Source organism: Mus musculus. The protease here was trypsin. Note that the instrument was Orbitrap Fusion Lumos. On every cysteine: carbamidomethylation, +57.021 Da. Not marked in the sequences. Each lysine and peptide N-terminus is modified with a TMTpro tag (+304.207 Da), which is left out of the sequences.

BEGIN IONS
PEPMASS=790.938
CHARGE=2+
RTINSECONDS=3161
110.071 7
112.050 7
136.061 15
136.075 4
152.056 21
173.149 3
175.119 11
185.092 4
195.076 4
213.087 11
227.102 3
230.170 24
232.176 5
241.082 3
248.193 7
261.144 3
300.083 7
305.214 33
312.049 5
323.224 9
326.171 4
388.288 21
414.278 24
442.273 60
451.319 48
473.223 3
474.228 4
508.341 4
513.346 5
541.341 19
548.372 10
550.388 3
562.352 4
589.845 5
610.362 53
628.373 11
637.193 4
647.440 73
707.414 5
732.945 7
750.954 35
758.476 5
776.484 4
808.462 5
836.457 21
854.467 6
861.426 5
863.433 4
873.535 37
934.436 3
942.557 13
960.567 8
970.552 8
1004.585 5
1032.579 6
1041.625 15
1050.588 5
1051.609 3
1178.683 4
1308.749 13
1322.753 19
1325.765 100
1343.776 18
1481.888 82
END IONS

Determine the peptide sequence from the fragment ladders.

Neutral precursor mass: 1579.861 Da, from m/z 790.938 at charge 2+.

Here is the y series, read from the C-terminus and starting from water plus a proton (19.018):
y1 451.319: +432.301 = K(+304.21)
y2 550.388: +99.069 = V
y3 647.440: +97.052 = P
y4 776.484: +129.044 = E
y5 873.535: +97.051 = P
Gap from the last y ion to MH+: 707.33 = an unread stretch

b series, read from the N-terminus, starting from a proton (1.007):
b1 442.273: +441.266 = H with the terminal +304.21
b2 541.341: +99.068 = V
b? 934.436: +393.095 = an unread stretch
Step from the final b ion to the whole peptide (MH+ - H2O): 628.42 = an unread stretch

b 541.341 plus y 873.535 differs from the neutral mass plus two protons by 167.00 = S(+79.97)

The matched peptide is HVS[Phospho]PEPVK, calculated mass 1579.862 Da.

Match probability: 99%
Fragment annotation:
imm. H	110.071
int PE	227.102
tag ion	305.214
int EPV	326.171
a_1	414.278
b_1	442.273
y_1	451.319
a_2	513.346
b_2	541.341
y_2	550.388
b_3-H3PO4	610.362
y_3	647.440
b_4-H3PO4	707.414
y_4-H2O	758.476
y_4	776.484
b_5-H3PO4	836.457
y_5	873.535
b_5	934.436
y_6-H3PO4	942.557
b_7-H3PO4	1032.579
y_7-H3PO4	1041.625